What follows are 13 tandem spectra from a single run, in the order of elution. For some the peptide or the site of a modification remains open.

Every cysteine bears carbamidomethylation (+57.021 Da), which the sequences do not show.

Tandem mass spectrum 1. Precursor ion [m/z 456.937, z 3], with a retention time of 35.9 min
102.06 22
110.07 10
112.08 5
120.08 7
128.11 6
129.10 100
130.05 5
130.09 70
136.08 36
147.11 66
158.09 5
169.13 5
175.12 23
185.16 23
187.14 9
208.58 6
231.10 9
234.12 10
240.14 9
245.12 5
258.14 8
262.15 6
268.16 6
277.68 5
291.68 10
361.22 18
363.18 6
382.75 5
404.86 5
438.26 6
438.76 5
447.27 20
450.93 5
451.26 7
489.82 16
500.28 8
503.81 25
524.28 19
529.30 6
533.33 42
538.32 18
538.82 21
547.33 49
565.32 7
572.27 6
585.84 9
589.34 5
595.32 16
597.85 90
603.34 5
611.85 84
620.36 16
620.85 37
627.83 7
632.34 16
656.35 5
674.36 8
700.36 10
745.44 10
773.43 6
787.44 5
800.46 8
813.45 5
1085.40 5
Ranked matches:
1) [Acetyl]-RLNRPLTLSEK, 85%
Calculated mass: 1367.7885 Da | Explained intensity: 50% | Bonds covered: 7 of 10 | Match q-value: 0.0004 | Source protein: Aconitate hydratase, mitochondrial (ACO2, Q99798) | Position in protein: 58-68
Identified fragments:
| m/z | ion |
|---|---|
| 147.11 | y1 |
| 363.18 | y3 |
| 787.44 | y7 |
| 529.30 | y9^2 |
| 585.84 | y10^2 |
| 291.68 | b4^2 |
| 447.27 | b7^2 |
| 503.81 | b8^2 |
| 547.33 | b9^2 |
| 611.85 | b10^2 |
| 129.10 | y1-H2O |
| 130.09 | y1-NH3 |
| 258.14 | y2-H2O |
| 565.32 | b4-NH3 |
| 438.26 | b7-H2O^2 |
| 438.76 | b7-NH3^2 |
| 538.32 | b9-H2O^2 |
| 538.82 | b9-NH3^2 |
| 603.34 | b10-NH3^2 |
| 450.93 | prec-H2O^3 |
| 451.26 | prec-NH3^3 |
| 102.06 | immonium E |

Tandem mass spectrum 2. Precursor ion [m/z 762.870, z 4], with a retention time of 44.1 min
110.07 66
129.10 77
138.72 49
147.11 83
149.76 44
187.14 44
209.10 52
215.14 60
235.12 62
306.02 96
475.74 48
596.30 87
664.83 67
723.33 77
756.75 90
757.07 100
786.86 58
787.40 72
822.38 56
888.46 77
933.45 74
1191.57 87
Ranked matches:
1) KDYQTSPLLETQAEDHPPRLYGCSNK via the M+1 peak, 85%
Calculated mass: 3046.4454 Da | Explained intensity: 52% | Bonds covered: 7 of 25 | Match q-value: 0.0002 | Source protein: Scinderin (SCIN, Q9Y6U3) | Position in protein: 597-622
Identified fragments:
| m/z | ion |
|---|---|
| 147.11 | y1 |
| 1191.57 | y10 |
| 596.30 | y10^2 |
| 664.83 | y11^2 |
| 786.86 | y13^2 |
| 822.38 | y14^2 |
| 723.33 | b6 |
| 933.45 | b8 |
| 129.10 | y1-H2O |
| 235.12 | int. HP |
| 110.07 | immonium H |

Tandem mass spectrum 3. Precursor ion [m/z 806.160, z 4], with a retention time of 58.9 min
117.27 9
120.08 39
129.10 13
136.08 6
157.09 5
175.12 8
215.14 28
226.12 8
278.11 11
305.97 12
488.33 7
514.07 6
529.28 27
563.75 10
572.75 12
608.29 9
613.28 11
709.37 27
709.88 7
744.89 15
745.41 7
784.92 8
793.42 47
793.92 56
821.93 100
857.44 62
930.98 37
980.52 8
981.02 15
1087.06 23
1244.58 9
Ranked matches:
1) QYLVFHDGDSVVFAGPAGNSVETRGELLSR via the M+1 peak, 90%
Calculated mass: 3219.5949 Da | Explained intensity: 76% | Bonds covered: 9 of 29 | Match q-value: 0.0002 | Source protein: Acylamino-acid-releasing enzyme (APEH, P13798) | Position in protein: 66-95
Identified fragments:
| m/z | ion |
|---|---|
| 175.12 | y1 |
| 488.33 | y4 |
| 709.37 | y13^2 |
| 744.89 | y14^2 |
| 793.42 | y15^2 |
| 529.28 | y15^3 |
| 821.93 | y16^2 |
| 857.44 | y17^2 |
| 930.98 | y18^2 |
| 980.52 | y19^2 |
| 784.92 | y15-NH3^2 |
| 572.75 | b10-H2O^2 |
| 1244.58 | b11-NH3 |
| 226.12 | int. AGP |
| 120.08 | immonium F |
| 136.08 | immonium Y |
| 793.92 | y15^2 13C |
| 981.02 | y19^2 13C |

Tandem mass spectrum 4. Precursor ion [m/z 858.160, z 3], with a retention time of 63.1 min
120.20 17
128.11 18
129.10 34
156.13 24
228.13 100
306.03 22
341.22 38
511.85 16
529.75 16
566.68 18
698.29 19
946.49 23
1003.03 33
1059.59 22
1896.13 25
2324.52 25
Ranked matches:
1) LNIIIIAEGAIDRNGKPISSSYVK via the M+1 peak, 60%
Identified fragments:
| m/z | ion |
|---|---|
| 946.49 | y18^2 |
| 1003.03 | y19^2 |
| 1059.59 | y20^2 |
| 228.13 | b2 |
| 341.22 | b3 |
| 129.10 | y1-H2O |

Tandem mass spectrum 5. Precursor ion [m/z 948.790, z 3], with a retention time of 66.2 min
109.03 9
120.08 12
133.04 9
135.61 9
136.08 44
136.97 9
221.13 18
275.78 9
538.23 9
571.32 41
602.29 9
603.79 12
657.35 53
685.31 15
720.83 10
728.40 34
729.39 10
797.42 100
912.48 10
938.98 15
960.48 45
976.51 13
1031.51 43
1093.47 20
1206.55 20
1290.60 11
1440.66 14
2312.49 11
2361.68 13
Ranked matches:
1) ATWNDRFSDIYALCVAYPEPLGER via the M+1 peak, 90%
Calculated mass: 2842.3385 Da | Explained intensity: 64% | Bonds covered: 9 of 23 | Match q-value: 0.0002 | Source protein: Cullin-2 (CUL2, Q13617) | Position in protein: 33-56
Identified fragments:
| m/z | ion |
|---|---|
| 571.32 | y5 |
| 797.42 | y7 |
| 960.48 | y8 |
| 1031.51 | y9 |
| 1290.60 | y11 |
| 1093.47 | b9 |
| 1206.55 | b10 |
| 603.79 | b10^2 |
| 685.31 | b11^2 |
| 1440.66 | b12 |
| 720.83 | b12^2 |
| 538.23 | b9-H2O^2 |
| 120.08 | immonium F |
| 133.04 | immonium C(cam) |
| 136.08 | immonium Y |

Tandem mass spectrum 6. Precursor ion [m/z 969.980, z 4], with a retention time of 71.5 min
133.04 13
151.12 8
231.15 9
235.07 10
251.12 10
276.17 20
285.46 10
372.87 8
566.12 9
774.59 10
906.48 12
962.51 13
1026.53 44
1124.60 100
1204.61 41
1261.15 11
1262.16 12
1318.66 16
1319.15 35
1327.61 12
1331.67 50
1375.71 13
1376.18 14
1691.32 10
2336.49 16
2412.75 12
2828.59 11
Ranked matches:
1) M[Oxidation]FMSELSGNIIDICPVGALTSKPYAFTARPWETR via the M+2 peak, 25%
2) MFM[Oxidation]SELSGNIIDICPVGALTSKPYAFTARPWETR via the M+2 peak, 25%
3) M[Oxidation]FMSELSGN[Deamidated]IIDICPVGALTSKPYAFTARPWETR via the M+1 peak, 5%
Identified fragments, assuming the first:
| m/z | ion |
|---|---|
| 276.17 | y2 |
| 962.51 | y16^2 |
| 1026.53 | y18^2 |
| 1124.60 | y20^2 |
| 1204.61 | y21^2 |
| 1261.15 | y22^2 |
| 1318.66 | y23^2 |
| 133.04 | immonium C(cam) |

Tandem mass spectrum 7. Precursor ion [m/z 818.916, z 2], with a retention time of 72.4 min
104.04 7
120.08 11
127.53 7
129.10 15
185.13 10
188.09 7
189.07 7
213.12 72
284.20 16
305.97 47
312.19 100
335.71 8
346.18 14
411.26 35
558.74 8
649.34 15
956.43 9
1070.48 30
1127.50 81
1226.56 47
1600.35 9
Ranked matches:
1) [Acetyl]-IGVVVGNCFGFVGNR, 85%
Calculated mass: 1635.8191 Da | Explained intensity: 79% | Bonds covered: 8 of 14 | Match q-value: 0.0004 | Source protein: Peroxisomal bifunctional enzyme (EHHADH, Q08426) | Position in protein: 469-483
Identified fragments:
| m/z | ion |
|---|---|
| 346.18 | y3 |
| 649.34 | y6 |
| 956.43 | y8 |
| 1070.48 | y9 |
| 1127.50 | y10 |
| 1226.56 | y11 |
| 213.12 | b2 |
| 312.19 | b3 |
| 411.26 | b4 |
| 185.13 | a2 |
| 284.20 | a3 |
| 120.08 | immonium F |

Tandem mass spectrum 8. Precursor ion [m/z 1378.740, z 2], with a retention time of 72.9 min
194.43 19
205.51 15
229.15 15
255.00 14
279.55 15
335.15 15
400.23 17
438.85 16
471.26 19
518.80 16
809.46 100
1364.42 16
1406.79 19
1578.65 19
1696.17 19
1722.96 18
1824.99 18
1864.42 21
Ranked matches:
1) ATVAQFNTVTGCVLGSVLGAPGLAAPQR via the M+1 peak, 55%
Identified fragments:
| m/z | ion |
|---|---|
| 400.23 | y3 |
| 809.46 | y8 |
| 1406.79 | y15 |
| 1722.96 | y18 |
| 471.26 | b5 |

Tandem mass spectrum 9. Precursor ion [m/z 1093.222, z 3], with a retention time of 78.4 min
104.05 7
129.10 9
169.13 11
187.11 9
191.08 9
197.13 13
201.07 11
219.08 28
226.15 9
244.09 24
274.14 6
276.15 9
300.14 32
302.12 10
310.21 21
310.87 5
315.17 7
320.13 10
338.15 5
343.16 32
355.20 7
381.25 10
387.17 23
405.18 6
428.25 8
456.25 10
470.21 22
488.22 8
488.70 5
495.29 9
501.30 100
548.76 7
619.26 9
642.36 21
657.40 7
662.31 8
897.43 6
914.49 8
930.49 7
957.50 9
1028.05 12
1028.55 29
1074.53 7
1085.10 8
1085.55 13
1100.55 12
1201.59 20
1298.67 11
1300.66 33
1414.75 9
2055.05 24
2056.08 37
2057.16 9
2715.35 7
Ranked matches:
1) MSVSMTMNGAVIPVLAN[Deamidated]FIVTGEEQGVPKEK, 65%
Identified fragments:
| m/z | ion |
|---|---|
| 276.15 | y2 |
| 501.30 | y4 |
| 657.40 | y6 |
| 914.49 | y8 |
| 1100.55 | y10 |
| 1201.59 | y11 |
| 1300.66 | y12 |
| 930.49 | y17^2 |
| 2056.08 | y19 |
| 1028.55 | y19^2 |
| 1085.10 | y20^2 |
| 219.08 | b2 |
| 405.18 | b4 |
| 129.10 | y1-H2O |
| 201.07 | b2-H2O |
| 300.14 | b3-H2O |
| 387.17 | b4-H2O |
| 619.26 | b6-H2O |
| 191.08 | a2 |
| 169.13 | int. PV-CO |
| 187.11 | int. SV |
| 197.13 | int. PV |
| 226.15 | int. PK |
| 274.14 | int. SVS |
| 302.12 | int. SMT-H2O |
| 310.21 | int. VIP |
| 320.13 | int. SMT |
| 355.20 | int. PKE |
| 381.25 | int. AVIP |
| 104.05 | immonium M |

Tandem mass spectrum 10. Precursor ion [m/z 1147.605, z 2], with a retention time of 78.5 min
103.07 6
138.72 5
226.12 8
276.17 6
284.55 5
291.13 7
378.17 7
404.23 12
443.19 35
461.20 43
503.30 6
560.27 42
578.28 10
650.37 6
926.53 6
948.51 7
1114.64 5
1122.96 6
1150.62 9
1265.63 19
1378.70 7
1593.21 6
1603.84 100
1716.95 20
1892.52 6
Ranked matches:
1) [Acetyl]-TFSTVLPQIDTTGQLFVQTR, 85%
Calculated mass: 2293.1954 Da | Explained intensity: 78% | Bonds covered: 11 of 19 | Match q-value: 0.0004 | Source protein: Acyl-CoA dehydrogenase family member 11 (ACAD11, Q709F0) | Position in protein: 358-377
Identified fragments:
| m/z | ion |
|---|---|
| 276.17 | y2 |
| 404.23 | y3 |
| 503.30 | y4 |
| 650.37 | y5 |
| 948.51 | y8 |
| 1150.62 | y10 |
| 1265.63 | y11 |
| 1603.84 | y14 |
| 1716.95 | y15 |
| 291.13 | b2 |
| 378.17 | b3 |
| 578.28 | b5 |
| 461.20 | b4-H2O |
| 560.27 | b5-H2O |
| 226.12 | int. PQ |

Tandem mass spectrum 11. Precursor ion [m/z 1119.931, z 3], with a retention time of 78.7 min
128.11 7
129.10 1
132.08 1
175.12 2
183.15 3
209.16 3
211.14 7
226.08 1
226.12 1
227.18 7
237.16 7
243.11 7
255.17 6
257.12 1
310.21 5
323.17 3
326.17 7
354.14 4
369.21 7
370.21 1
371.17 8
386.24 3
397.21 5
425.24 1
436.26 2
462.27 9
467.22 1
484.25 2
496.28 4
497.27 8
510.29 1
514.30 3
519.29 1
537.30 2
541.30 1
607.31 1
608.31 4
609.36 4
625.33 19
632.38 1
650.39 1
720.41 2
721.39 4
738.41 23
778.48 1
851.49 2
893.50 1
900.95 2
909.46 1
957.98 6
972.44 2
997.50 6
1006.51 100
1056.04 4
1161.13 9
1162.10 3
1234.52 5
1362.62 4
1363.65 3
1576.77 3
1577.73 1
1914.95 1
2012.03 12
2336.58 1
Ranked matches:
1) [Acetyl]-LVNQQLLADPLVPPQLTIKDFYMTDSISR, 85%
Calculated mass: 3356.7690 Da | Explained intensity: 88% | Bonds covered: 17 of 28 | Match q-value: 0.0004 | Source protein: NADH-ubiquinone oxidoreductase 75 kDa subunit, mitochondrial (NDUFS1, P28331) | Position in protein: 674-702
Identified fragments:
| m/z | ion |
|---|---|
| 175.12 | y1 |
| 462.27 | y4 |
| 972.44 | y8 |
| 1234.52 | y10 |
| 1362.62 | y11 |
| 1576.77 | y13 |
| 909.46 | y15^2 |
| 1914.95 | y16 |
| 957.98 | y16^2 |
| 2012.03 | y17 |
| 1006.51 | y17^2 |
| 1056.04 | y18^2 |
| 1161.13 | y20^2 |
| 255.17 | b2 |
| 369.21 | b3 |
| 497.27 | b4 |
| 625.33 | b5 |
| 738.41 | b6 |
| 851.49 | b7 |
| 900.95 | y15-NH3^2 |
| 997.50 | y17-H2O^2 |
| 237.16 | b2-H2O |
| 607.31 | b5-H2O |
| 608.31 | b5-NH3 |
| 720.41 | b6-H2O |
| 721.39 | b6-NH3 |
| 128.11 | a1 |
| 227.18 | a2 |
| 183.15 | int. PL-CO |
| 211.14 | int. PL |
| 226.12 | int. PQ |
| 243.11 | int. NQ |
| 257.12 | int. QQ |
| 310.21 | int. PLV |
| 323.17 | int. PPQ |
| 326.17 | int. DPL |
| 371.17 | int. NQQ |
| 397.21 | int. LADP |
| 425.24 | int. DPLV |
| 436.26 | int. PPQL |
| 484.25 | int. NQQL |
| 537.30 | int. PPQLT |
| 632.38 | int. PLVPPQ |
| 650.39 | int. PPQLTI |

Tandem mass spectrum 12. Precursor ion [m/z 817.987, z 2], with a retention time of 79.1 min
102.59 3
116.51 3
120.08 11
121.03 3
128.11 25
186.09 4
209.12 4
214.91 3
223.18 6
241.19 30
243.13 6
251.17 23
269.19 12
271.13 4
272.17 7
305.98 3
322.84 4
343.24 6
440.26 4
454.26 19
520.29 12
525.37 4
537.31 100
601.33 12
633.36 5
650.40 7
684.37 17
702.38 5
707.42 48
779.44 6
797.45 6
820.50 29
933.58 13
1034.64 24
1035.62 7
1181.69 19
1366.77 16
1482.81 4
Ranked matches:
1) [Acetyl]-LLGQFTLIGIPPAPR, 85%
Calculated mass: 1633.9556 Da | Explained intensity: 86% | Bonds covered: 10 of 14 | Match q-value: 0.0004 | Source protein: Stress-70 protein, mitochondrial (HSPA9, P38646) | Position in protein: 499-513
Identified fragments:
| m/z | ion |
|---|---|
| 272.17 | y2 |
| 440.26 | y4 |
| 537.31 | y5 |
| 650.40 | y6 |
| 707.42 | y7 |
| 820.50 | y8 |
| 933.58 | y9 |
| 1034.64 | y10 |
| 1181.69 | y11 |
| 1366.77 | y13 |
| 269.19 | b2 |
| 454.26 | b4 |
| 601.33 | b5 |
| 702.38 | b6 |
| 520.29 | y5-NH3 |
| 251.17 | b2-H2O |
| 684.37 | b6-H2O |
| 797.45 | b7-H2O |
| 128.11 | a1 |
| 241.19 | a2 |
| 186.09 | int. GQ |
| 120.08 | immonium F |

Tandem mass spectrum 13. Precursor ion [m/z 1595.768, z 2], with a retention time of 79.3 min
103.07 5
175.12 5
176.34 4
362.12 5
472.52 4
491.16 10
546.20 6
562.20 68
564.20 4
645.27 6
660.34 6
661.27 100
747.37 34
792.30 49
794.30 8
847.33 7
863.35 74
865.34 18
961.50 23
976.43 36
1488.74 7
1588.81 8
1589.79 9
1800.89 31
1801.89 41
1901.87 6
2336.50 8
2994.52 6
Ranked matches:
1) [Delta:H(2)C(2)]-M[Oxidation]GMEAVMALLEATPDTPACVVTLSGNQSVR, 25%
2) [Delta:H(2)C(2)]-MGM[Oxidation]EAVMALLEATPDTPACVVTLSGNQSVR, 15%
Identified fragments, assuming the first:
| m/z | ion |
|---|---|
| 175.12 | y1 |
| 660.34 | y6 |
| 747.37 | y7 |
| 961.50 | y9 |
| 1588.81 | y15 |
| 1800.89 | y17 |
| 362.12 | b3 |
| 491.16 | b4 |
| 562.20 | b5 |
| 661.27 | b6 |
| 792.30 | b7 |
| 863.35 | b8 |
| 976.43 | b9 |
| 1801.89 | y17 13C |

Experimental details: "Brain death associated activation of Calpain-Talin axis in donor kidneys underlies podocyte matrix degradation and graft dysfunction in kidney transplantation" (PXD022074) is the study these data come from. The origin of the sample is Homo sapiens. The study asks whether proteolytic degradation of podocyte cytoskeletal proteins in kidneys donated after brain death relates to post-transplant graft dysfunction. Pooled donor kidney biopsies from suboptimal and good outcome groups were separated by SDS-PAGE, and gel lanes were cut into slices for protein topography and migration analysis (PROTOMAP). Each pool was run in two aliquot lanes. Experimental condition: run type: fraction series; material: kidney cortex biopsy, pooled; fraction: gel slice 09. Proteolysis was carried out with trypsin. Acquisition instrument: Q Exactive HF.